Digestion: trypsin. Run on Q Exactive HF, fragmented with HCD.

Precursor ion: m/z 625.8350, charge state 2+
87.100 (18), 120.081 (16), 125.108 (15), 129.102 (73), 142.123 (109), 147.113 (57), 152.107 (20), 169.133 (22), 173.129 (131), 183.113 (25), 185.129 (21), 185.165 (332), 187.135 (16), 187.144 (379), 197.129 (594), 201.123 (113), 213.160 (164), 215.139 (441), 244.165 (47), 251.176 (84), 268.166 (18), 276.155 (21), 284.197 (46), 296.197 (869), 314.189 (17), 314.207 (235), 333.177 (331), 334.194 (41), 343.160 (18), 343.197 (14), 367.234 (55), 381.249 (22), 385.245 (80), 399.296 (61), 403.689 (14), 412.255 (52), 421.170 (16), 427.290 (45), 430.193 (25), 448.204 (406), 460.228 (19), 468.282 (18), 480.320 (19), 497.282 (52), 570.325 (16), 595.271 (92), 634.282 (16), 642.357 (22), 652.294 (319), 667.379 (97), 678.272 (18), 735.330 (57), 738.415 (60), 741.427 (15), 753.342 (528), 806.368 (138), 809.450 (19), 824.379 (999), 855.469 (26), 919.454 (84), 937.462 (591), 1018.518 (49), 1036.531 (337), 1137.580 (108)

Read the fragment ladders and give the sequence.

The uncharged mass of the precursor at m/z 625.8350 (2+) is 1249.655 Da.

The y ions, taken from the C-terminus, build up from water plus a proton (19.018):
y1 147.113: +128.095 = K
y2 276.155: +129.042 = E
y3 333.177: +57.022 = G
y4 448.204: +115.027 = perhaps D
y5 595.271: +147.067 = F
y6 652.294: +57.023 = G
y7 753.342: +101.048 = T
y8 824.379: +71.037 = A
y9 937.462: +113.083 = L/I
y10 1036.531: +99.069 = V
y11 1137.580: +101.049 = T
Delta (MH+ - last y): 113.08 = L/I

The b series is read from the N-terminus and starts from a proton (1.007):
b2 215.139: +214.132 = tentatively L/I + T, order unknown
b3 314.207: +99.068 = V
b4 427.290: +113.083 = L/I

From these steps alone: LTVLATGF{115.027}GEK. L = Leu or Ile.

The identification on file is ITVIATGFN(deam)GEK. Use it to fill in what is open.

The gap of 115.027 is N(deam), calculated 115.027.
Peptide mass: 1249.655 Da (calculated).

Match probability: 0.99
Peak labels:
120.081  F immonium
129.102  y_1-18
147.113  y_1
173.129  internal-TV-28
183.113  internal-TV-18
185.129  internal-IA
185.165  internal-VI-28
187.144  a_2
197.129  b_2-18
201.123  internal-TV
213.160  internal-VI
215.139  b_2
276.155  y_2
284.197  internal-VIA
296.197  b_3-18
314.207  b_3
333.177  y_3
343.197  internal-IATG
385.245  internal-TVIA
399.296  a_4
403.689  y_8-18(2+)
421.170  internal-TGFN(deam)
427.290  b_4
430.193  y_4-18
448.204  y_4
460.228  y_9-18(2+)
480.320  b_5-18
595.271  y_5
634.282  y_6-18
652.294  y_6
735.330  y_7-18
753.342  y_7
806.368  y_8-18
824.379  y_8
919.454  y_9-18
937.462  y_9
1018.518  y_10-18
1036.531  y_10
1137.580  y_11